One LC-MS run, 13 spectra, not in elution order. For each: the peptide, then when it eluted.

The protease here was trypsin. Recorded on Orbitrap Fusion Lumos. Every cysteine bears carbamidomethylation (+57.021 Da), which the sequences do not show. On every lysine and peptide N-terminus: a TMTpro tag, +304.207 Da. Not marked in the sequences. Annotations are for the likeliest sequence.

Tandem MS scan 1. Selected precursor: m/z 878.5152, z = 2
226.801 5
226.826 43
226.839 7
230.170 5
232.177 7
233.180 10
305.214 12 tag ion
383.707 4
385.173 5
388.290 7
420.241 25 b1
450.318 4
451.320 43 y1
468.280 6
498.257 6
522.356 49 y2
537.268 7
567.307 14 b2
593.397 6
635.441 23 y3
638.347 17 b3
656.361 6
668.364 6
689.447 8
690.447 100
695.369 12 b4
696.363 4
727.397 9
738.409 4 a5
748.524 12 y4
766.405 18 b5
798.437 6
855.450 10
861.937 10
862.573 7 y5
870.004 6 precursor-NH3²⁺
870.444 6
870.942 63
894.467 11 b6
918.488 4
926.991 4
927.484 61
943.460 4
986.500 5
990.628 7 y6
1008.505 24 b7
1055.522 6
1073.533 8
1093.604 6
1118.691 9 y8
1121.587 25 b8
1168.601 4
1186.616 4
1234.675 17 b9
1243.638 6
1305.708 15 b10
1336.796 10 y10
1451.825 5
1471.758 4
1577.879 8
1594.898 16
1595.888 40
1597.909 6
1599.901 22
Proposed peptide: DFAGAQNLLAK
Confidence in the match: near certain, 99%
Recorded at 73.0 min

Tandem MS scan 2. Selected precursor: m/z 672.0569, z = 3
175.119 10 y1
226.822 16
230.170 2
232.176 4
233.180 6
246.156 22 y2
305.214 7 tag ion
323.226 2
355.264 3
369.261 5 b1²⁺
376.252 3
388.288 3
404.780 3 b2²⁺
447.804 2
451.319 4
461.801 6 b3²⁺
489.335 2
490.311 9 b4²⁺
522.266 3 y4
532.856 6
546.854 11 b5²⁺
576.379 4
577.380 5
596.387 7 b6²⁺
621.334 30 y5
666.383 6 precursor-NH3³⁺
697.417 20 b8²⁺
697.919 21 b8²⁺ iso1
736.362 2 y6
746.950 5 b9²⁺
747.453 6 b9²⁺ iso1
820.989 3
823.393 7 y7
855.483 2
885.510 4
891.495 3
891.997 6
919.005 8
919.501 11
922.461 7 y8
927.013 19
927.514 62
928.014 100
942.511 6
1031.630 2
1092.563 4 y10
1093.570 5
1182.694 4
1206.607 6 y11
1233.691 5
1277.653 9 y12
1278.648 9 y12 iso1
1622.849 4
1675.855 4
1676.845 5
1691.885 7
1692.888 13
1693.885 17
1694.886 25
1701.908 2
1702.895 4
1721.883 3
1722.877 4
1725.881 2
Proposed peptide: KANGLVSDVFEAR
Confidence in the match: near certain, 99%
Recorded at 68.7 min

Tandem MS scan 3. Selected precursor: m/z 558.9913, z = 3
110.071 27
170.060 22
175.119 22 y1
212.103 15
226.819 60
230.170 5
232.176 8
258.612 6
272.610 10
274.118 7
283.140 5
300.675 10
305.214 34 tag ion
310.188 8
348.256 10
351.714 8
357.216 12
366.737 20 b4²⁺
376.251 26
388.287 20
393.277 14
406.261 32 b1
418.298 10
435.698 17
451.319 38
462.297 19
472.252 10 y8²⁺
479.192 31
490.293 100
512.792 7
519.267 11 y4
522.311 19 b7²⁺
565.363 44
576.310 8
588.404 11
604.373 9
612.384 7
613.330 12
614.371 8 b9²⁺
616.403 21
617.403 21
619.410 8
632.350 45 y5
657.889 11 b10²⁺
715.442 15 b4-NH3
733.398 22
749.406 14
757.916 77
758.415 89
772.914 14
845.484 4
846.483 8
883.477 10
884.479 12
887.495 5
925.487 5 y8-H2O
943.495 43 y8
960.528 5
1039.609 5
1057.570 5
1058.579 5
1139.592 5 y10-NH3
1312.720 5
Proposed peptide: TLGRPVDIASWR
Confidence in the match: near certain, 99%
Recorded at 64.9 min

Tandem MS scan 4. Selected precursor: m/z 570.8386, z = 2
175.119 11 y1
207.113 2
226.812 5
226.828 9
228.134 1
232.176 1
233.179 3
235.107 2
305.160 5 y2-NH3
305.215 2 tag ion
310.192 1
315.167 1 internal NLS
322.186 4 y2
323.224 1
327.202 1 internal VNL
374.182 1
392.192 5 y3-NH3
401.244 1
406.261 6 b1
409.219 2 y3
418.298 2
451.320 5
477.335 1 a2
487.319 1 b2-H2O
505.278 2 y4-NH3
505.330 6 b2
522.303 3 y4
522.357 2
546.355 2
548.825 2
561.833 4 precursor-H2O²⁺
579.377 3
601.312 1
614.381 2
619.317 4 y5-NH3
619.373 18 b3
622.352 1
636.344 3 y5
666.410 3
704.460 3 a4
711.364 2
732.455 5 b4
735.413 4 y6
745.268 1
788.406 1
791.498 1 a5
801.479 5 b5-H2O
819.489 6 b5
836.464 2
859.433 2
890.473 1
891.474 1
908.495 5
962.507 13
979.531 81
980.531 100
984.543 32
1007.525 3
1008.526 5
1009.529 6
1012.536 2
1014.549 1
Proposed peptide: TVNLSFR
Confidence in the match: near certain, 99%
Recorded at 60.4 min

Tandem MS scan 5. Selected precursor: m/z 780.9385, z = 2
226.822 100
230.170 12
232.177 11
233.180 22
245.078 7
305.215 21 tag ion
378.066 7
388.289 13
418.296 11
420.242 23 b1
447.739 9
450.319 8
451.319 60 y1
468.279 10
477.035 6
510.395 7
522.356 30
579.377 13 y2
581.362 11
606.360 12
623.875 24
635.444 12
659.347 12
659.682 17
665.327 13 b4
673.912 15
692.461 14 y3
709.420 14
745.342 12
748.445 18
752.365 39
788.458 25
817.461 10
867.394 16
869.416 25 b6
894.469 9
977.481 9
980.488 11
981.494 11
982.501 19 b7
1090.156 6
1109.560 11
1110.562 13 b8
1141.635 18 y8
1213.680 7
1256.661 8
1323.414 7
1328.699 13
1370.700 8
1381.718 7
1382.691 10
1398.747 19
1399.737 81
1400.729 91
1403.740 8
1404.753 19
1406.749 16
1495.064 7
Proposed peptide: DMGGGFLQK
Confidence in the match: near certain, 99%
Recorded at 66.4 min

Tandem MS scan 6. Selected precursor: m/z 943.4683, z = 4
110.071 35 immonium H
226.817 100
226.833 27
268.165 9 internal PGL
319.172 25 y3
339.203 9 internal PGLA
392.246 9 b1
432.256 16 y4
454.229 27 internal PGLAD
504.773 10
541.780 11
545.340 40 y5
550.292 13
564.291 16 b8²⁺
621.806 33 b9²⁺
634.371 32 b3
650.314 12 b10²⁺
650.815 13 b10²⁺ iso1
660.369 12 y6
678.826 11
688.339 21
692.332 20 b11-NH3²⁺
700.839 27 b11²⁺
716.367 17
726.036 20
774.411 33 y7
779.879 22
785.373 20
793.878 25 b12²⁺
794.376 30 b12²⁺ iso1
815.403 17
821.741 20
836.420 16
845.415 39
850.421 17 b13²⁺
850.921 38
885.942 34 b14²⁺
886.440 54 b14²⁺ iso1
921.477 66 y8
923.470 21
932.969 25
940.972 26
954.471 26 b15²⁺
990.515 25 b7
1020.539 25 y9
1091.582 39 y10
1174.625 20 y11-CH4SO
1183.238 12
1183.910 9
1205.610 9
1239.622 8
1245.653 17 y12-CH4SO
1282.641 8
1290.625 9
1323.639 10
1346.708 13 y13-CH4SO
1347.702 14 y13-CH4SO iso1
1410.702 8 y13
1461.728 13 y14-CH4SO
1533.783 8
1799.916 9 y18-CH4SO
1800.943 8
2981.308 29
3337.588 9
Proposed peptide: SLEANNGHDGTWIAHPGLADTAM[+15.9949]AVFNDILGSR
Confidence in the match: near certain, 99%
Recorded at 89.4 min

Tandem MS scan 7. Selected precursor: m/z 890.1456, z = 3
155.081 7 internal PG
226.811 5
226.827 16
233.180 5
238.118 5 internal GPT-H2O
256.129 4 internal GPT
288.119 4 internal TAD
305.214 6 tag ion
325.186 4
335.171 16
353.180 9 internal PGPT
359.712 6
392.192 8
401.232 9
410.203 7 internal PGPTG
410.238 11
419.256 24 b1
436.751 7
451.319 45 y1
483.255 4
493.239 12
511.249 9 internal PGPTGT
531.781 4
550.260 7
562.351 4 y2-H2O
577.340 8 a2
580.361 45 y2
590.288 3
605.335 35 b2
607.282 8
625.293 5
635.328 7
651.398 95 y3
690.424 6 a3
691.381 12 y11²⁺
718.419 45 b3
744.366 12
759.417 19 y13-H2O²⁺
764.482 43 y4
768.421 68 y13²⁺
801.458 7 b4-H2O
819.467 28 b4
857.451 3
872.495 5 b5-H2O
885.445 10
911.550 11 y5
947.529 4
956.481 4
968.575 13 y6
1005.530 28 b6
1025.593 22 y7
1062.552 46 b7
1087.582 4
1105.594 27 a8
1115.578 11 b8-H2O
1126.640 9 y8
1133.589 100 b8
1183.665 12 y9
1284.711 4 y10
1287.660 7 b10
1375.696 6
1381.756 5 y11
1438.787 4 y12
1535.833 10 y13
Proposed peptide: NWLTADGAPGPTGTGGFIAEK
Confidence in the match: near certain, 99%
Recorded at 80.5 min

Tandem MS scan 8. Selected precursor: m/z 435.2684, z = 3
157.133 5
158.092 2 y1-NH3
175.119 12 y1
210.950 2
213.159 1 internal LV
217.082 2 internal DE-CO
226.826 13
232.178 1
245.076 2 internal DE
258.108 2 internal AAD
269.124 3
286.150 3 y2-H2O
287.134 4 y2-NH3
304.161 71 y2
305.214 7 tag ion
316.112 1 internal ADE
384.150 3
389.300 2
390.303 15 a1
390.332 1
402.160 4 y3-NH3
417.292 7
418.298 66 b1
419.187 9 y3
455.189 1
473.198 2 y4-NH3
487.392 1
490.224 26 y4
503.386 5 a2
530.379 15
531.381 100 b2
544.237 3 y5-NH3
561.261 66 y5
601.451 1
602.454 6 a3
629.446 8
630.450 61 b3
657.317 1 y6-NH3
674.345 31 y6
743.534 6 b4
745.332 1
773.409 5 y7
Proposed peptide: ILVIAADER
Confidence in the match: near certain, 99%
Recorded at 72.4 min

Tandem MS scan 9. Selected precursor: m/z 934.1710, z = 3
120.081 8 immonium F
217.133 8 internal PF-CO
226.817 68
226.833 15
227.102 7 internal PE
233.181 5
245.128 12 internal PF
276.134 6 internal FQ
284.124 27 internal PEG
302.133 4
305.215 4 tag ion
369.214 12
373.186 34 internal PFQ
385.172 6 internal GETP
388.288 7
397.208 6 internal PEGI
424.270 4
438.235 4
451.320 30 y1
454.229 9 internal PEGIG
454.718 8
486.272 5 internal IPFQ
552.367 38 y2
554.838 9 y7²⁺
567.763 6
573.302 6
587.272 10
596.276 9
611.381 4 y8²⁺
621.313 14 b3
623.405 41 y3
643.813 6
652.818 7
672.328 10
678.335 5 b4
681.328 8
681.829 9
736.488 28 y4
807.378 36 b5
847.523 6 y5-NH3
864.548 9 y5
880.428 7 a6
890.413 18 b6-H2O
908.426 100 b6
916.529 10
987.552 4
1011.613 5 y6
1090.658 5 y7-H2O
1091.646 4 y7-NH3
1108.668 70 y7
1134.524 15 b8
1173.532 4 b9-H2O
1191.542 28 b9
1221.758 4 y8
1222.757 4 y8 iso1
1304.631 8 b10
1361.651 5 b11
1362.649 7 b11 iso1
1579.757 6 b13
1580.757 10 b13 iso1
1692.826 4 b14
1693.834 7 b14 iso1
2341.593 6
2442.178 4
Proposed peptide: SNDGETPEGIGFAIPFQLATK
Confidence in the match: near certain, 99%
Recorded at 89.3 min

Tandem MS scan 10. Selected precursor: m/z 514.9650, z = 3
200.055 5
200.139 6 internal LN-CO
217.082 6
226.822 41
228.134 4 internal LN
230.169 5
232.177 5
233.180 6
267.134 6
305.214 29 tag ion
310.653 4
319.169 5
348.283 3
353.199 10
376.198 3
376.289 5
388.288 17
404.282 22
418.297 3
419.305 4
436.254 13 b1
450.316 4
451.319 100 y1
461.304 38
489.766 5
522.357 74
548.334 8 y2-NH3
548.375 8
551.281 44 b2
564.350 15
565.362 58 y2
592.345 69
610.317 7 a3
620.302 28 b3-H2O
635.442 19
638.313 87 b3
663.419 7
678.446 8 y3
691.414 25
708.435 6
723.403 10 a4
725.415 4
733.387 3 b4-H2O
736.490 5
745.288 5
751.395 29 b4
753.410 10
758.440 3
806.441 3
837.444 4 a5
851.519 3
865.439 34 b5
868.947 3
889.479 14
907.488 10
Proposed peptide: MDSLNLNK
Confidence in the match: near certain, 99%
Recorded at 63.9 min

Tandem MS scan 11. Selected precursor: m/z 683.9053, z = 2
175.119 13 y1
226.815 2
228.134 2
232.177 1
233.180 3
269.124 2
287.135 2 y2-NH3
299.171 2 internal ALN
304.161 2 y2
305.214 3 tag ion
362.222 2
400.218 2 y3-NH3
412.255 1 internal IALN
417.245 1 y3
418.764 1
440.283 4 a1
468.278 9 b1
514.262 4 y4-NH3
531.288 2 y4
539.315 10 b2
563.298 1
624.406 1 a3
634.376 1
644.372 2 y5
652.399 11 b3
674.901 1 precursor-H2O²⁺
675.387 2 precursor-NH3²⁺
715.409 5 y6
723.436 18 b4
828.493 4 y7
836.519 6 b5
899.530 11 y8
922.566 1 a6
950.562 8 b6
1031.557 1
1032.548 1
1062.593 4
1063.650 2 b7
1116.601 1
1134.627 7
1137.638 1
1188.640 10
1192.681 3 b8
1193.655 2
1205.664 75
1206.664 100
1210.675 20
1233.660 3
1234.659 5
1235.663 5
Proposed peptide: YAIALNLER
Confidence in the match: near certain, 99%
Recorded at 71.4 min

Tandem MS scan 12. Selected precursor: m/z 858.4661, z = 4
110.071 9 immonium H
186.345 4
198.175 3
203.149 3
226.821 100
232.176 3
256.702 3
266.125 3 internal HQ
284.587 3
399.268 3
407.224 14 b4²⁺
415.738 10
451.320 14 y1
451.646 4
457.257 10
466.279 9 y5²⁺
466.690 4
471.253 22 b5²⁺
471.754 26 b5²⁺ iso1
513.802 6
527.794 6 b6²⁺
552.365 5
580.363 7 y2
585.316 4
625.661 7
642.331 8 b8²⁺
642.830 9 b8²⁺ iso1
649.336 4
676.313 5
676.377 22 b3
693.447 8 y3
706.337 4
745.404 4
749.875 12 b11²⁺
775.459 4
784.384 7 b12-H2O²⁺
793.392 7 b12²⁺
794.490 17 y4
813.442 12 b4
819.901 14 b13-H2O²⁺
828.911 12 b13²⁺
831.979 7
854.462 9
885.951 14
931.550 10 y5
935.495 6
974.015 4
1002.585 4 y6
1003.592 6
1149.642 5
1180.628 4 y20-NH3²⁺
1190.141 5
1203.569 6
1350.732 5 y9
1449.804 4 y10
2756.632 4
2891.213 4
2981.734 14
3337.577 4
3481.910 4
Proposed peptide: ELEHQLNDSGASAIVIVSNFAHTLEK
Confidence in the match: near certain, 99%
Recorded at 90.5 min

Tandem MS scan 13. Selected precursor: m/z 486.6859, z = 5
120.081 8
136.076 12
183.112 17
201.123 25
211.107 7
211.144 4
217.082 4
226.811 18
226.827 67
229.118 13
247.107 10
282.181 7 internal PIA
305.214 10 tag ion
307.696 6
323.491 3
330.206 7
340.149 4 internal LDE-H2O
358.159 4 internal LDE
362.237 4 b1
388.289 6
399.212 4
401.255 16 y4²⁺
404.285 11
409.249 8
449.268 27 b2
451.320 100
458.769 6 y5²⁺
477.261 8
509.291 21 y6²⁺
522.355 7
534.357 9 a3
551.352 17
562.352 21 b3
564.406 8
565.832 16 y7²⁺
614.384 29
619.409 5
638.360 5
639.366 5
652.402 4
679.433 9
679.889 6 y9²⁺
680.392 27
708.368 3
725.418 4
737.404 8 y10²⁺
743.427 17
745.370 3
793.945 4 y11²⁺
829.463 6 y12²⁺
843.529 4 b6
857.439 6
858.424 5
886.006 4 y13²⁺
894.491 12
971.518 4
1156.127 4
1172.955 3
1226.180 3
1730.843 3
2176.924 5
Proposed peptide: GSLPIALDEVITDGHKR
Confidence in the match: near certain, 99%
Recorded at 78.5 min